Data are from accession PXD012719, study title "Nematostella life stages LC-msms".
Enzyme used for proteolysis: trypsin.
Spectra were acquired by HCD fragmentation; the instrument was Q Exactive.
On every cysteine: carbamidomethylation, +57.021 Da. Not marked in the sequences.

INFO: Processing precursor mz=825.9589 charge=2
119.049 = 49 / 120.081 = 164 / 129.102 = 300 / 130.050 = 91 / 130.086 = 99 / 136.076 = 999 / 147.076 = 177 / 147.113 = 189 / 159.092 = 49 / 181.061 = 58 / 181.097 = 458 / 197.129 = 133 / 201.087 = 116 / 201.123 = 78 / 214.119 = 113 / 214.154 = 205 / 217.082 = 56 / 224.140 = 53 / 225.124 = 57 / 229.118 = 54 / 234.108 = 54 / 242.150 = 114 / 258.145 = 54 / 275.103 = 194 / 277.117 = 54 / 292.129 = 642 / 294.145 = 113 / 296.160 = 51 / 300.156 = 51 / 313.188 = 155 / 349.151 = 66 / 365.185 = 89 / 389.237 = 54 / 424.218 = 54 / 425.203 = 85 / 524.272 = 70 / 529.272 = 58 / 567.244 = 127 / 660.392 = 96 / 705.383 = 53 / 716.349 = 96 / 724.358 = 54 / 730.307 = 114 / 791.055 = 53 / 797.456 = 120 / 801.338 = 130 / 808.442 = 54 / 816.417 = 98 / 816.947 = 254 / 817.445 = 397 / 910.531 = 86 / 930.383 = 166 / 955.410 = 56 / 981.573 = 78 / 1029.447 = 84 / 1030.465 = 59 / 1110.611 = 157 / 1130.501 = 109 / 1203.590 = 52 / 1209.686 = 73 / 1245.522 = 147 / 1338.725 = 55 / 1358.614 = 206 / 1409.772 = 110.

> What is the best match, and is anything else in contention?
QLAEVEALHASLLEK
Certainty: 0.99
Competing matches: nothing close

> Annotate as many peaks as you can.
817.445 prec-NH3++; 129.102 y1-H2O; 816.947 prec-H2O++; 214.154 a2; 147.113 y1; 1110.611 y10; 313.188 b3; 797.456 y7; 242.150 b2; 1409.772 y13; 130.086 y1-NH3; 660.392 y6; 910.531 y8; 425.203 b4-NH3; 981.573 y9; 1209.686 y11; 524.272 b5-NH3; 225.124 b2-NH3; 1338.725 y12; 389.237 y3; 258.145 y2-H2O; 424.218 b4-H2O; 724.358 b7-NH3; 705.383 y13++; 224.140 b2-H2O; 296.160 b3-NH3; 300.156 int. AEV

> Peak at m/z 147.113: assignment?
The peak at m/z 147.113 belongs to y1, i.e. the last residue (K), charge 1+.

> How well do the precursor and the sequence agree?
Referenced to the computed m/z of 825.9567, the error is +2.7 ppm.

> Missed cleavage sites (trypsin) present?
There are none.

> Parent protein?
Uncharacterized protein (NEMVEDRAFT_v1g221287, A7T2A4), residues 979 to 993.